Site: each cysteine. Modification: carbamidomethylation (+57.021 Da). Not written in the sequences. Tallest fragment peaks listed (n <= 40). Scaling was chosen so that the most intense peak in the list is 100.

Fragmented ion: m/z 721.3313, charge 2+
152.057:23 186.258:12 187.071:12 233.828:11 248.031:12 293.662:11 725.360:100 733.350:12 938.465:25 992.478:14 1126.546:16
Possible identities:
#1 ADESTNVTNTSFR [90%]
Modified residues: none; Elemental formula: C58H92N18O25; Monoisotopic mass: 1440.6481 Da; Matched intensity: 62%; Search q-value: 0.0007; Protein's organism: Caenorhabditis elegans; Measured neutral mass: 1440.648 Da
Explained peaks: 187.071 b2; 725.360 y6; 938.465 y8; 1126.546 y10

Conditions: Source species: Caenorhabditis elegans. Sample conditions: material: whole worm lysate, RNA bait pulldown; time: gravid adult; medium: NGM plates with E. coli HB101. Proteins were digested with trypsin. MS used: Q Exactive. Peaks come from MaxQuant's processed lists, in which most multiply charged fragments are given as 1+.